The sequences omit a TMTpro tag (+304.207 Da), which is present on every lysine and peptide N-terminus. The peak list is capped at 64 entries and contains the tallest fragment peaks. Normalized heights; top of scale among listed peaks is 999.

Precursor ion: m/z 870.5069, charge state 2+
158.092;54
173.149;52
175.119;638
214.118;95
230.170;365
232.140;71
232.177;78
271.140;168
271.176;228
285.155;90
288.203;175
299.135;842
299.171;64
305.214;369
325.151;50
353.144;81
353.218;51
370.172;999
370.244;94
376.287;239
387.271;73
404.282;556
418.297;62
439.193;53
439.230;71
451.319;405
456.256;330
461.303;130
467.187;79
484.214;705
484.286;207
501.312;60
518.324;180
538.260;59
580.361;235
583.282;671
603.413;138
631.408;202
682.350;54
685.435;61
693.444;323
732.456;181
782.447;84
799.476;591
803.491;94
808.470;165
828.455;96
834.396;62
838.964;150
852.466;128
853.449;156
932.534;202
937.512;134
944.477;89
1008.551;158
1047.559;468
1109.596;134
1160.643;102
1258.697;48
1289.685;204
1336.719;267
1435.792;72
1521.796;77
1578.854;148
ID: VGGLTAEDIEK
Estimated confidence: almost certain, 99%
PTMs: only the fixed ones
Chemical formula: C64[13C]14H132N14[15N]4O25
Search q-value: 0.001
Neutral mass: 1738.999 Da
Peptide ends: one end was not made by the enzyme
Fragment matches:
305.214,cleaved tag
376.287,a1
404.282,b1
451.319,y1
461.303,b2
518.324,b3
580.361,y2
603.413,a4
631.408,b4
693.444,y3
732.456,b5
803.491,b6
808.470,y4
932.534,b7
937.512,y5
1008.551,y6
1047.559,b8
1109.596,y7
1160.643,b9
1289.685,b10
1336.719,y10

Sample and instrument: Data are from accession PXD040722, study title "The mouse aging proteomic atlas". Sample origin: Mus musculus. Sample conditions: strain: C57BL/6J; genotype: wild type; mixed in run: ages 6, 15, 24 and 30 months. Enzyme: trypsin. Spectrometer: Orbitrap Fusion Lumos.